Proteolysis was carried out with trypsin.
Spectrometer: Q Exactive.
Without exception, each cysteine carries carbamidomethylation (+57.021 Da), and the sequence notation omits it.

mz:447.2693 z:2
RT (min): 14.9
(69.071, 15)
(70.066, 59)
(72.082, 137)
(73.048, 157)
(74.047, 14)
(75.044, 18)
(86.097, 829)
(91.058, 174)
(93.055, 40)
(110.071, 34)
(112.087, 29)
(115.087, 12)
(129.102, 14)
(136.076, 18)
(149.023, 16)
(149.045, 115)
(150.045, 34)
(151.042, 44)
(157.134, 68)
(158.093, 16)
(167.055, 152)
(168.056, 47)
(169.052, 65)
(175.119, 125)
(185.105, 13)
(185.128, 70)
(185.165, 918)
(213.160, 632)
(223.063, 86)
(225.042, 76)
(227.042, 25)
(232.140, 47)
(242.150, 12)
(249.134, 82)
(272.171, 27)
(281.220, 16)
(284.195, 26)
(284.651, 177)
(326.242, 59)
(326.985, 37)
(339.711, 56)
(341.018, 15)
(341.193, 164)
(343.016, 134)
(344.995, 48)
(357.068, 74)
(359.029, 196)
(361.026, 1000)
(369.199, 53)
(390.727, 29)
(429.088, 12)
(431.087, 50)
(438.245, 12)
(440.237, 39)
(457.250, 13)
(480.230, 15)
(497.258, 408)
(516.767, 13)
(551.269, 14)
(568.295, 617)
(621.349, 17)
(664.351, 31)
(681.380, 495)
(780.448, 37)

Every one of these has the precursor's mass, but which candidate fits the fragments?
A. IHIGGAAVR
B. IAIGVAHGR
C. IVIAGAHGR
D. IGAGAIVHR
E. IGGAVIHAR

The answer is IVIAGAHGR, option C. The counts of b and y ions that match are 3 for A, 7 for B, 14 for C, 4 for D and 3 for E.

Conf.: confident
Ion assignments: 72.082 [immonium V]; 86.097 [immonium L/I]; 110.071 [immonium H]; 112.087 [immonium R-NH3]; 157.134 [int. IA-CO]; 158.093 [y1-NH3]; 175.119 [y1]; 185.128 [int. IA]; 185.165 [a2]; 213.160 [b2]; 232.140 [y2]; 242.150 [int. IAG]; 249.134 [y5++]; 284.195 [int. VIA]; 284.651 [y6++]; 326.242 [b3]; 341.193 [y7++]; 369.199 [y3]; 390.727 [y8++]; 440.237 [y4]; 480.230 [y5-NH3]; 497.258 [y5]; 551.269 [y6-NH3]; 568.295 [y6]; 664.351 [y7-NH3]; 681.380 [y7]; 780.448 [y8]